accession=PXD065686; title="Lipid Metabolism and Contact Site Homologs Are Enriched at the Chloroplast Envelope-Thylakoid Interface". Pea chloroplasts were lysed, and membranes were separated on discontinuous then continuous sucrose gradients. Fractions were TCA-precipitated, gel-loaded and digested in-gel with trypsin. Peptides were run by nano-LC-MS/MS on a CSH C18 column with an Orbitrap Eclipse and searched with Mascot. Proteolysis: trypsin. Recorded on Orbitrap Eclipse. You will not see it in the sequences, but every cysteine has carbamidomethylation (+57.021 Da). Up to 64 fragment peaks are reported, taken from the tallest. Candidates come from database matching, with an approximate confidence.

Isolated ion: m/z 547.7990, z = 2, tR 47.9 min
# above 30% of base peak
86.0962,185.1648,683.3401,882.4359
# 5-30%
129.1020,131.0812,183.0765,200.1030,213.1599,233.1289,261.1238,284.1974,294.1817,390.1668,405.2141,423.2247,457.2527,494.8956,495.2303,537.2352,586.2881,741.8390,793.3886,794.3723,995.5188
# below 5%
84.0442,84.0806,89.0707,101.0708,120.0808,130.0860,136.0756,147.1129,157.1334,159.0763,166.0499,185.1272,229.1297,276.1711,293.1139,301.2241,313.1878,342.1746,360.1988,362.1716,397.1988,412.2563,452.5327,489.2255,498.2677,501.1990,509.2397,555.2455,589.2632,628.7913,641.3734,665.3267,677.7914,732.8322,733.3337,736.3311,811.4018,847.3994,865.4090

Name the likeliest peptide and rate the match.
* VIAQPYEFK (confidence 0.99)

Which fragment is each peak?
Imm-E-H2O	84.0442
Imm-K-NH3	84.0806
Imm-L/I	86.0962
Imm-Q	101.0708
Imm-F	120.0808
y1-H2O+	129.1020
y1-NH3+	130.0860
Imm-Y	136.0756
y1+	147.1129
internal-IA-CO	157.1334
internal-IA	185.1272
a2+	185.1648
internal-AQ	200.1030
b2+	213.1599
internal-PY-CO	233.1289
internal-PY	261.1238
y2-H2O+	276.1711
b3+	284.1974
internal-YE	293.1139
y2+	294.1817
internal-IAQ	313.1878
y5++	342.1746
internal-PYE	390.1668
y6-H2O++	397.1988
y3-H2O+	405.2141
b4+	412.2563
y3+	423.2247
y8++	498.2677
internal-PYEF	537.2352
y4+	586.2881
y5-H2O+	665.3267
y5+	683.3401
y6-H2O+	793.3886
y6-NH3+	794.3723
y6+	811.4018
y7-NH3+	865.4090
y7+	882.4359
y8+	995.5188

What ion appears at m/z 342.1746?
The ion at m/z 342.1746 is y5++, corresponding to the last 5 residues (PYEFK), charge 2+.

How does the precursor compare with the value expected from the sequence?
Using the theoretical m/z of 547.7977, one obtains an error of +2.4 ppm.